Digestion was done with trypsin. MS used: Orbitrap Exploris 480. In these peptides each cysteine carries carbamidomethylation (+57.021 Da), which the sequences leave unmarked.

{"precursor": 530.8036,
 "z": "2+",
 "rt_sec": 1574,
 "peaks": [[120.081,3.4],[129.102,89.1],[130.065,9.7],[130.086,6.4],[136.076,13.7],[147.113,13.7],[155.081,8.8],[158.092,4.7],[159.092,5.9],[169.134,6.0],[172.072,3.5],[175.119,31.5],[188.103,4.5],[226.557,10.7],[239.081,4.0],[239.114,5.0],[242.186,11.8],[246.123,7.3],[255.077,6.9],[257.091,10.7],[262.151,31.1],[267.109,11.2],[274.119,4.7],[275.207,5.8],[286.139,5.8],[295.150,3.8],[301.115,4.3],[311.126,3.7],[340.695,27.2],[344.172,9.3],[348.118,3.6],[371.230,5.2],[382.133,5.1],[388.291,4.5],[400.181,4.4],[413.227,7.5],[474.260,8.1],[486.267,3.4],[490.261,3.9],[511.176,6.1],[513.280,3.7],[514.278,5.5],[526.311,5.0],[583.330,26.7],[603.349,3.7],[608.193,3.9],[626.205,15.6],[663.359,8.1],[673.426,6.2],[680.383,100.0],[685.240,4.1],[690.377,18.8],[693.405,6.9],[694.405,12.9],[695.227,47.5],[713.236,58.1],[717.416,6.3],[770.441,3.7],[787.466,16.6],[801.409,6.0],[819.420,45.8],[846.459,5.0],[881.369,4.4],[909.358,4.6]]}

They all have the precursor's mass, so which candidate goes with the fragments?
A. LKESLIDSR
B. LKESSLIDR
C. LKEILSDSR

The peptide is LKESLIDSR (A). Looking at matched b and y ions, we get 9 for A, 7 for B and 7 for C.

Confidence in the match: 0.99
Fragment assignments: 158.092 [y1-NH3], 175.119 [y1], 242.186 [b2], 262.151 [y2], 371.230 [b3], 474.260 [y8^2+], 490.261 [y4], 603.349 [y5], 690.377 [y6], 801.409 [y7-H2O], 819.420 [y7]